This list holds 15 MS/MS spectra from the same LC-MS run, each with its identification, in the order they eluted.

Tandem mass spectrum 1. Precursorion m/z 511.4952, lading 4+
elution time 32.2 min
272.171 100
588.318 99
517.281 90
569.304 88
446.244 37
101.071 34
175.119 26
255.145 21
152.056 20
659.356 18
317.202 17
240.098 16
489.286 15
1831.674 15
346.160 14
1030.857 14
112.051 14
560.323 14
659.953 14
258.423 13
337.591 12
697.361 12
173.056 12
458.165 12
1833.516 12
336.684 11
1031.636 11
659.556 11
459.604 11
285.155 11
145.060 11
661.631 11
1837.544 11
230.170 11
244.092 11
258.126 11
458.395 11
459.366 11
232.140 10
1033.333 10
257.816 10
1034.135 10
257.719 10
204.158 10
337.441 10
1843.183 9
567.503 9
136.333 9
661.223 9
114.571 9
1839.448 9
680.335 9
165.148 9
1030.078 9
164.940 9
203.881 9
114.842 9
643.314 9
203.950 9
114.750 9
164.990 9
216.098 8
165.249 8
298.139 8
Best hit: (tmt)-SEAAAGDDGSQQQPAEPR
Certainty: 0.99
Labelled peaks:
272.171,y2
588.318,b4
517.281,b3
569.304,y5
446.244,b2
101.071,imm(Q)
175.119,y1
255.145,y2-NH3
659.356,b5
317.202,b1
489.286,a3
560.323,a4
697.361,y6
173.056,internal-GD
285.155,y5(2+)
145.060,internal-GS
230.170,tag ion
244.092,internal-AGD
680.335,y6-NH3
216.098,internal-SQ
298.139,internal-PAE

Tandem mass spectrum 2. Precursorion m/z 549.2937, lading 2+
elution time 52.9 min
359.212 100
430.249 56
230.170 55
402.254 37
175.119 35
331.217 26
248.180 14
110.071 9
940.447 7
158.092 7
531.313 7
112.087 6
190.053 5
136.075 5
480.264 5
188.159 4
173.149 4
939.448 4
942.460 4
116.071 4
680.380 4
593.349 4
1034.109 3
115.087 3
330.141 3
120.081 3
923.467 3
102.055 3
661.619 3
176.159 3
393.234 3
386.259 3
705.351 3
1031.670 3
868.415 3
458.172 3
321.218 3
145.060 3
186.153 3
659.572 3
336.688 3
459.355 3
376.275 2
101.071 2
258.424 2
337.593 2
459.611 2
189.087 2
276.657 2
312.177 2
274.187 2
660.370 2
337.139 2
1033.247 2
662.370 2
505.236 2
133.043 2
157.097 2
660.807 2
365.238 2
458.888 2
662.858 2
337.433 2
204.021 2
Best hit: (tmt)-YSISAGDR
Certainty: 0.98
Labelled peaks:
230.170,tag ion
175.119,y1
158.092,y1-NH3
112.087,imm(R-NH3)
136.075,imm(Y)
480.264,b2
680.380,b4
593.349,b3
330.141,y3-NH3
923.467,b7
393.234,b1
705.351,y7
662.370,b4-H2O
505.236,y5
365.238,a1

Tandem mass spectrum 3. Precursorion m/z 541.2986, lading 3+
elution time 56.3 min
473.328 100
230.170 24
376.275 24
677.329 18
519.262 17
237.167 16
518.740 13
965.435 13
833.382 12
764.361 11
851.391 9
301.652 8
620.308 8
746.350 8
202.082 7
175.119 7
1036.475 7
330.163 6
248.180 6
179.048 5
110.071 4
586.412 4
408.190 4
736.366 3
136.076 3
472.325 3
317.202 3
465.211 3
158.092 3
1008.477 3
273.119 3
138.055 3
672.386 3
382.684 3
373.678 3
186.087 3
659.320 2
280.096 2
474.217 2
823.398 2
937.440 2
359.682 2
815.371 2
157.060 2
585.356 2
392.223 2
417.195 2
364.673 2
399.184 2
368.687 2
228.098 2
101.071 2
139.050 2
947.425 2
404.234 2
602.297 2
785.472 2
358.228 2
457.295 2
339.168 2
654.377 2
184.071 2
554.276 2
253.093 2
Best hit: (tmt)-SSDTGSSNALPK(tmt)
Certainty: 0.99
Labelled peaks:
473.328,y2
230.170,tag ion
376.275,y1
677.329,b5
519.262,b3
237.167,y2(2+)
965.435,b8
833.382,b7-H2O
764.361,b6
851.391,b7
620.308,b4
746.350,b6-H2O
202.082,internal-SN
1036.475,b9
586.412,y3
736.366,a6
317.202,b1
158.092,internal-NA-CO
1008.477,a9
273.119,internal-SNA
186.087,internal-NA
659.320,b5-H2O
823.398,a7
937.440,a8
947.425,b8-H2O
404.234,b2
602.297,b4-H2O
184.071,internal-SN-H2O

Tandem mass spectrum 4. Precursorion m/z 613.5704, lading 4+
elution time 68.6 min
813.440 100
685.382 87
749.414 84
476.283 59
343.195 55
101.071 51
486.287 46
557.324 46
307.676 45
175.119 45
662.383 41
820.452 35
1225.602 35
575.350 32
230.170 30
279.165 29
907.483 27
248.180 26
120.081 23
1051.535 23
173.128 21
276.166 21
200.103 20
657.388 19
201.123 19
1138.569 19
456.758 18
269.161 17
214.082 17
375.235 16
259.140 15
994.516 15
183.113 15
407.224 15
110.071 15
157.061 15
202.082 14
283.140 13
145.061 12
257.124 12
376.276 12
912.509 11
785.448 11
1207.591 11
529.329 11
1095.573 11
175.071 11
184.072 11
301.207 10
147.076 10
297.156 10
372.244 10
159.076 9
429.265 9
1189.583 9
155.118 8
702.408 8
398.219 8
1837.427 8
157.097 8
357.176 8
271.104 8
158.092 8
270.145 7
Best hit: (tmt)-AAGGAGAQVGGSISSGSSASSVTVTR
Certainty: 0.99
Labelled peaks:
813.440,b8
685.382,b7
749.414,y7
476.283,y4
101.071,imm(Q)
486.287,b4
557.324,b5
175.119,y1
662.383,y6
820.452,y8
1225.602,y13
575.350,y5
230.170,tag ion
907.483,y9
1051.535,y11
173.128,internal-SI-CO
276.166,y2
200.103,internal-AQ
657.388,a7
201.123,internal-SI
1138.569,y12
375.235,y3
259.140,y2-NH3
994.516,y10
183.113,internal-SI-H2O
157.061,internal-SS-H2O
202.082,internal-GGS
145.061,internal-GS
257.124,internal-GAQ
912.509,b9
785.448,a8
1207.591,y13-H2O
529.329,a5
1095.573,b12-H2O
175.071,internal-SS
184.072,internal-GGS-H2O
301.207,b1
147.076,internal-SS-CO
372.244,b2
159.076,internal-SA
429.265,b3
157.097,internal-VG
158.092,y1-NH3

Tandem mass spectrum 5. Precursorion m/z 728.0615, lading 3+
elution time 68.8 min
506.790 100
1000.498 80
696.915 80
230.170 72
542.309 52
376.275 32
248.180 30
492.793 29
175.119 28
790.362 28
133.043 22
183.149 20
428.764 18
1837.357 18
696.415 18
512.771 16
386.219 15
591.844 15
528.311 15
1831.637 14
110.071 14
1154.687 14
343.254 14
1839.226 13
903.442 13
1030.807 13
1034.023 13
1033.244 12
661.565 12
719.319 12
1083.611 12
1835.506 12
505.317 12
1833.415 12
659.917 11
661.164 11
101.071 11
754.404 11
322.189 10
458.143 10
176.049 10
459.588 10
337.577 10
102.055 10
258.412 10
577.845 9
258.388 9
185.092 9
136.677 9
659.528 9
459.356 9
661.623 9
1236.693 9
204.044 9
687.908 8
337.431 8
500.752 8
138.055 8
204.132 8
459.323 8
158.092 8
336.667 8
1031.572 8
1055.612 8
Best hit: (tmt)-RQEQIQAVPIANC(cam)QAAR
Certainty: 0.99
Labelled peaks:
506.790,b6(2+)
1000.498,y9
696.915,b10(2+)
230.170,tag ion
542.309,b7(2+)
175.119,y1
790.362,y7
133.043,imm(C(cam))
386.219,b4(2+)
591.844,b8(2+)
903.442,y8
719.319,y6
1083.611,b7
101.071,imm(Q)
754.404,b4-NH3
322.189,b3(2+)
102.055,imm(E)
687.908,b10-H2O(2+)
500.752,y9(2+)
158.092,y1-NH3
1055.612,a7

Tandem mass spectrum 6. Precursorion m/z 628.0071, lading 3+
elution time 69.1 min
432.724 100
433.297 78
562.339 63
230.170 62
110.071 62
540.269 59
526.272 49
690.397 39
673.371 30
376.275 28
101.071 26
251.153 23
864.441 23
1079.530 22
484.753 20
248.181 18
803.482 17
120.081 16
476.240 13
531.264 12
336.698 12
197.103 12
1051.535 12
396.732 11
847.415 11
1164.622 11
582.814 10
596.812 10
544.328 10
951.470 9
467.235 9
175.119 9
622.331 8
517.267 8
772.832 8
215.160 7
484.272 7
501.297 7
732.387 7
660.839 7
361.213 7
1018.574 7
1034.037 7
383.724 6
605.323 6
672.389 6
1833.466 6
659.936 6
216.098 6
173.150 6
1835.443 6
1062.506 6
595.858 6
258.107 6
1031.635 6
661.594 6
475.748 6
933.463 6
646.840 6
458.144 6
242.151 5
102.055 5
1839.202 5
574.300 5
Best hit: (tmt)-RDFTDSQLQEGK(tmt)
Certainty: 0.99
Labelled peaks:
432.724,b5(2+)
433.297,y2
562.339,y3
230.170,tag ion
540.269,b7(2+)
690.397,y4
673.371,y4-NH3
376.275,y1
101.071,imm(Q)
251.153,b2(2+)
864.441,b5
1079.530,b7
803.482,y5
120.081,imm(F)
476.240,b6(2+)
531.264,b7-H2O(2+)
336.698,y4-H2O(2+)
1051.535,a7
847.415,b5-NH3
596.812,b8(2+)
544.328,y3-H2O
951.470,b6
467.235,b6-H2O(2+)
622.331,p-NH3(3+)
484.272,b2-NH3
501.297,b2
732.387,b4-NH3
660.839,b9(2+)
1018.574,y7
672.389,y4-H2O
216.098,internal-SQ
1062.506,b7-NH3
258.107,internal-QE
933.463,b6-H2O
242.151,b2-H2O(2+)
102.055,imm(E)

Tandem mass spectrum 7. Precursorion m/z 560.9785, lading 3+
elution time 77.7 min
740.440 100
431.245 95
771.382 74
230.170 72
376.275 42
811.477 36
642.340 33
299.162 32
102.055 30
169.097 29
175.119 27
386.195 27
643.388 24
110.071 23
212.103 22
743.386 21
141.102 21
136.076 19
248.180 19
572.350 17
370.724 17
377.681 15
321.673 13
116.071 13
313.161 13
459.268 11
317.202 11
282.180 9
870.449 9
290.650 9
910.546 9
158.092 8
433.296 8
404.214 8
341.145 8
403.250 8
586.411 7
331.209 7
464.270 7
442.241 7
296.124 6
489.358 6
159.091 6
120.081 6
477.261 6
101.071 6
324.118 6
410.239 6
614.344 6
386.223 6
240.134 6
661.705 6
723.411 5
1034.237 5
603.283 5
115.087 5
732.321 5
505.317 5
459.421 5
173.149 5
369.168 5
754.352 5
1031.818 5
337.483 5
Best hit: (tmt)-SNPNEVAPALQGVR
Certainty: 0.99
Labelled peaks:
740.440,y7
431.245,b2
771.382,b5
230.170,tag ion
811.477,y8
642.340,b4
102.055,imm(E)
169.097,internal-AP
175.119,y1
643.388,y6
212.103,internal-NP
743.386,a5
141.102,internal-AP-CO
572.350,y5
370.724,y7(2+)
459.268,y4
317.202,b1
282.180,internal-PAL
870.449,b6
910.546,y9
158.092,y1-NH3
341.145,internal-PNE
403.250,a2
331.209,y3
442.241,y4-NH3
101.071,imm(Q)
410.239,internal-PALQ
614.344,a4
240.134,internal-APA
723.411,y7-NH3
754.352,b5-NH3

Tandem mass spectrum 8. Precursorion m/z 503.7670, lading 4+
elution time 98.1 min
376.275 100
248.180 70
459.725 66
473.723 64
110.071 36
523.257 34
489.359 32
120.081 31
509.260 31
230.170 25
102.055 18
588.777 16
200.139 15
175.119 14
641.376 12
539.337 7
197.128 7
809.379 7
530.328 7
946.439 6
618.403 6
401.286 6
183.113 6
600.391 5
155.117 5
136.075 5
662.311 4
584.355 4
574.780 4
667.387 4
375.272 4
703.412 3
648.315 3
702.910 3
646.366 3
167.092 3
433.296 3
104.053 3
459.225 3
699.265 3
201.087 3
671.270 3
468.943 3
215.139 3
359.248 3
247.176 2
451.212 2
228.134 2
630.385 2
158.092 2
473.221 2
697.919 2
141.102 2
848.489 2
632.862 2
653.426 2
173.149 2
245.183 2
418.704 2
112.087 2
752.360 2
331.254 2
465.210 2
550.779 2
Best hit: (tmt)-FSQC(cam)GHVMFAEIK(tmt)
Certainty: 0.99
Labelled peaks:
376.275,y1
473.723,b6(2+)
110.071,imm(H)
523.257,b7(2+)
489.359,y2
120.081,imm(F)
230.170,tag ion
102.055,imm(E)
588.777,b8(2+)
809.379,b5
946.439,b6
618.403,y3
600.391,y3-H2O
662.311,b9(2+)
104.053,imm(M)
201.087,internal-AE
359.248,y1-NH3
245.183,y2(2+)
752.360,b4
465.210,b6-NH3(2+)

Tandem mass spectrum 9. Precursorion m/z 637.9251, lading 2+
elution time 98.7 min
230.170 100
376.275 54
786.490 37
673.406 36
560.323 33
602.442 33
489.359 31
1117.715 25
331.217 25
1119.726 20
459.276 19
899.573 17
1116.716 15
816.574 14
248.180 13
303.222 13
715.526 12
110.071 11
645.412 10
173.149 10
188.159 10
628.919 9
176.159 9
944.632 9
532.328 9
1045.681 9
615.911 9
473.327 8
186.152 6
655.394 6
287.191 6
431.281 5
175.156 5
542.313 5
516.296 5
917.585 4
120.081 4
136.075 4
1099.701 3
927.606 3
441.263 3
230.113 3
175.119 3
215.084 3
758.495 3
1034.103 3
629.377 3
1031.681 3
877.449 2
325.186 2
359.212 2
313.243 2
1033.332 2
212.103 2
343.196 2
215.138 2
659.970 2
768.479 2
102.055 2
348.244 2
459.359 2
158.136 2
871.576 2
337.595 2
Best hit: (tmt)-TQTILLK(tmt)
Certainty: 0.95
Labelled peaks:
230.170,tag ion
376.275,y1
786.490,b5
673.406,b4
560.323,b3
602.442,y3
489.359,y2
331.217,b1
459.276,b2
899.573,b6
816.574,y5
303.222,a1
715.526,y4
645.412,a4
628.919,p-H2O(2+)
944.632,y6
532.328,a3
655.394,b4-H2O
431.281,a2
542.313,b3-H2O
927.606,y6-NH3
441.263,b2-H2O
230.113,internal-QT
758.495,a5
325.186,internal-QTI-H2O
212.103,internal-QT-H2O
343.196,internal-QTI
215.138,internal-TI
768.479,b5-H2O
871.576,a6

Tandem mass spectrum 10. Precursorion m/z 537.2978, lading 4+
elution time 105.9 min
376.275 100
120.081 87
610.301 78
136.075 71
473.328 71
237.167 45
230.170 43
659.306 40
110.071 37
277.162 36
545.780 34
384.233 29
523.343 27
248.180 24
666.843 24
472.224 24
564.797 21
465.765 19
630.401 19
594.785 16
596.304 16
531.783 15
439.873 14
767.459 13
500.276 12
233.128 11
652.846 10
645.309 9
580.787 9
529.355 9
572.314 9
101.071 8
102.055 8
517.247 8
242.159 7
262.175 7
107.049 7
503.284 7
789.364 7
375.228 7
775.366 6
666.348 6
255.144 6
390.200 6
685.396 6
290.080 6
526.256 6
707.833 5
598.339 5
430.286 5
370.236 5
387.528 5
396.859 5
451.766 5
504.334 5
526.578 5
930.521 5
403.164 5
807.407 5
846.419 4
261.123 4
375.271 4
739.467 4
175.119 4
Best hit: (tmt)-SLVTHYC(cam)ELVGANPK(tmt)
Certainty: 0.99
Labelled peaks:
376.275,y1
610.301,b8(2+)
136.075,imm(Y)
473.328,y2
237.167,y2(2+)
230.170,tag ion
110.071,imm(H)
545.780,b7(2+)
384.233,b5(2+)
666.843,b9(2+)
465.765,b6(2+)
630.401,b4
767.459,b5
529.355,b3
102.055,imm(E)
375.228,b5-H2O(2+)
290.080,internal-C(cam)E
430.286,b2
930.521,b6
403.164,internal-C(cam)EL
739.467,a5

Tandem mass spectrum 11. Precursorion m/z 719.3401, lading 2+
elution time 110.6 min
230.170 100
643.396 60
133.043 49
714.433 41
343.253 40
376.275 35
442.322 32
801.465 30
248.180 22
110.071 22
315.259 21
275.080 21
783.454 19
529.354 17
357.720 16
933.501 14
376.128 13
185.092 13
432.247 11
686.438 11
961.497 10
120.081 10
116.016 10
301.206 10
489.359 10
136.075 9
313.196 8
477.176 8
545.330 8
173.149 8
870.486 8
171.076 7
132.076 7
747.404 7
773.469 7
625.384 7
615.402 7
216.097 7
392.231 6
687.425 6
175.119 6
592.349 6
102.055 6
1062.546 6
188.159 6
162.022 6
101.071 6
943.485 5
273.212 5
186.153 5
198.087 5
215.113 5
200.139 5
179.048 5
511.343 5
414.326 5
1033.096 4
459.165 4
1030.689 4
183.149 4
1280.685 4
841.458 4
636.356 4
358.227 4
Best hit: (ac)-M(ox)WTPTEEEK(tmt)
Certainty: 0.85
Alternatives: anything else [0.15]
Labelled peaks:
230.170,tag ion
376.275,y1
376.128,b2
961.497,y6
477.176,b3
102.055,imm(E)
1062.546,y7
943.485,y6-H2O
459.165,b3-H2O

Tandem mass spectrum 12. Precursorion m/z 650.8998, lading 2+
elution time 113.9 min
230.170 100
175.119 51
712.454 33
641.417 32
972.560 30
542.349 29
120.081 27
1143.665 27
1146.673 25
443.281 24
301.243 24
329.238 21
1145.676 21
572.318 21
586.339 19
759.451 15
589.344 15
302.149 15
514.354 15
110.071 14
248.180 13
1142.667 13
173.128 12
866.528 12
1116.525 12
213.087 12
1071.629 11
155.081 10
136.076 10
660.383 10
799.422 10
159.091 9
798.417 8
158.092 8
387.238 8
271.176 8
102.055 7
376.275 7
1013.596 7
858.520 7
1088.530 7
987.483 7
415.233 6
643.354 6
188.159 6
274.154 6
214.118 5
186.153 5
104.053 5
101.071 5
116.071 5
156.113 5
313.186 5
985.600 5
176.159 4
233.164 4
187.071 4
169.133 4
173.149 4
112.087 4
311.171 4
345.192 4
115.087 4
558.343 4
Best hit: (tmt)-VNVVAPGFIR
Certainty: 0.99
Labelled peaks:
230.170,tag ion
175.119,y1
712.454,b5
641.417,b4
972.560,y9
542.349,b3
120.081,imm(F)
443.281,b2
301.243,a1
329.238,b1
572.318,y5-NH3
759.451,y7
589.344,y5
302.149,internal-PGF
514.354,a3
866.528,b7
155.081,internal-PG
660.383,y6
158.092,y1-NH3
271.176,y2-NH3
1013.596,b8
858.520,y8
415.233,internal-PGFI
643.354,y6-NH3
214.118,internal-NV
313.186,internal-NVV
985.600,a8
112.087,imm(R-NH3)

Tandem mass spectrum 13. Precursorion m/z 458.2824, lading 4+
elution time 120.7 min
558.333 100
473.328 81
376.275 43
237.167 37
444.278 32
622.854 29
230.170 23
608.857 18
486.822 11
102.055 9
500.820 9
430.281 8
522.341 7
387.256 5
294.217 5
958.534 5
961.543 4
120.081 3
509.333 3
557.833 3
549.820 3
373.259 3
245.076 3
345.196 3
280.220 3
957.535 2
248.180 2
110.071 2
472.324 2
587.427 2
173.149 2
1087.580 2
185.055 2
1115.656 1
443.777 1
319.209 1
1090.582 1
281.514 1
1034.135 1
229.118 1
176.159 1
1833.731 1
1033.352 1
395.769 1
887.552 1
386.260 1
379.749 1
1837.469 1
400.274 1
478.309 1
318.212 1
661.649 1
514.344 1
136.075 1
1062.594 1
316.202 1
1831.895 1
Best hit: (tmt)-K(tmt)WNLDELPK(tmt)
Certainty: 0.99
Labelled peaks:
558.333,b5(2+)
473.328,y2
376.275,y1
237.167,y2(2+)
444.278,b3(2+)
622.854,b6(2+)
230.170,tag ion
102.055,imm(E)
500.820,b4(2+)
387.256,b2(2+)
294.217,b1(2+)
549.820,b5-NH3(2+)
245.076,internal-DE
587.427,b1
1115.656,b5
229.118,internal-LD
887.552,b3

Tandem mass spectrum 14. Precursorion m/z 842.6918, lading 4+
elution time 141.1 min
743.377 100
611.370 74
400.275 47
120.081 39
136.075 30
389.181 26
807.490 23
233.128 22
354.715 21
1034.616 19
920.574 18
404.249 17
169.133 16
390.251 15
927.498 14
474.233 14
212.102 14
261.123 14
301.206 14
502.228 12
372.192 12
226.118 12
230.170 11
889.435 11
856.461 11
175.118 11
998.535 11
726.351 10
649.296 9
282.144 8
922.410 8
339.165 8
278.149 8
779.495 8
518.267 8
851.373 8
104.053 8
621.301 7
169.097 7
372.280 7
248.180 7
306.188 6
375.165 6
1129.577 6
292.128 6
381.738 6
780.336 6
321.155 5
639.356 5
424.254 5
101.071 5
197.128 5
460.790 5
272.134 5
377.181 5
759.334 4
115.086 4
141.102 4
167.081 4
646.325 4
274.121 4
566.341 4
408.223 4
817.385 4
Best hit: (tmt)-AVPNPVINPYQPAPPSGYFMAAIPQTQNR
Certainty: 0.99
Labelled peaks:
743.377,y6
611.370,b4
400.275,b2
120.081,imm(F)
136.075,imm(Y)
389.181,internal-PYQ
807.490,b6
233.128,internal-PY-CO
1034.616,b8
920.574,b7
169.133,internal-VP-CO
927.498,y8
212.102,internal-PN
261.123,internal-PY
301.206,b1
502.228,internal-PPSGY
372.192,y6(2+)
226.118,internal-QP
230.170,tag ion
889.435,y16(2+)
856.461,y7
175.118,y1
998.535,y9
726.351,y6-NH3
649.296,internal-PPSGYF
282.144,internal-PPS
339.165,internal-PPSG
779.495,a6
518.267,y4
104.053,imm(M)
169.097,internal-PA
372.280,a2
375.165,internal-NPY
1129.577,y10
292.128,internal-YQ
424.254,internal-NPVI
101.071,imm(Q)
197.128,internal-VP
272.134,y2-NH3
141.102,internal-PA-CO
646.325,y5
274.121,internal-MAA
408.223,internal-VPNP

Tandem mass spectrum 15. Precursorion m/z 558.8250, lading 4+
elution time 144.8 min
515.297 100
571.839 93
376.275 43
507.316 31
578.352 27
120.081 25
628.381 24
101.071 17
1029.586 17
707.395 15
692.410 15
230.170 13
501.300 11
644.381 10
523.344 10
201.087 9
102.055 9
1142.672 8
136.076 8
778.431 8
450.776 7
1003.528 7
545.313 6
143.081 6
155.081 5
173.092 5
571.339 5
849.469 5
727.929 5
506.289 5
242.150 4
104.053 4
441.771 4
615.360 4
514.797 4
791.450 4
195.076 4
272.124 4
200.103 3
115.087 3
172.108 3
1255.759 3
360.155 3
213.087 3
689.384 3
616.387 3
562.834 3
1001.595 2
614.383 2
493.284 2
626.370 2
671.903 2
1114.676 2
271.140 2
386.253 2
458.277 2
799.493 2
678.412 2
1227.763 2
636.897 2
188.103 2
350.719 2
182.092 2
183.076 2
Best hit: (tmt)-RVAGSVTELIQAAEAMK(tmt)
Certainty: 0.99
Labelled peaks:
515.297,b8(2+)
571.839,b9(2+)
376.275,y1
507.316,y2
578.352,y3
628.381,b10(2+)
101.071,imm(Q)
1029.586,b8
707.395,y4
692.410,b11(2+)
230.170,tag ion
201.087,internal-AE
102.055,imm(E)
1142.672,b9
778.431,y5
450.776,b7(2+)
143.081,internal-AA
173.092,internal-AE-CO
849.469,y6
727.929,b12(2+)
506.289,b8-H2O(2+)
242.150,internal-IQ
104.053,imm(M)
441.771,b7-H2O(2+)
272.124,internal-AAE
200.103,internal-QA
115.087,internal-AA-CO
172.108,internal-QA-CO
1255.759,b10
689.384,y4-H2O
562.834,b9-H2O(2+)
1001.595,a8
1114.676,a9
271.140,internal-QAA
799.493,b6
1227.763,a10
350.719,b5(2+)
183.076,internal-AE-H2O

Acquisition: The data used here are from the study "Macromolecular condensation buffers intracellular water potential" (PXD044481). Sample origin: Mus musculus. Primary mouse lung fibroblasts were adapted for two weeks to different temperatures and medium osmolarities to study proteome and phosphoproteome adaptation to changes in water potential. Ten samples (five conditions in duplicate) were TMT-labelled, pooled and fractionated. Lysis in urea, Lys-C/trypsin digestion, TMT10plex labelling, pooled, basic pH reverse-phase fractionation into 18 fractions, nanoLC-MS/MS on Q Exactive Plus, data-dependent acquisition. Recorded for this sample: material: primary lung fibroblasts; tmt channels: control, hypoosmotic, hyperosmotic, low temperature, high temperature (duplicates) mixed in one run. For digestion, trypsin was used. The data were collected using HCD fragmentation.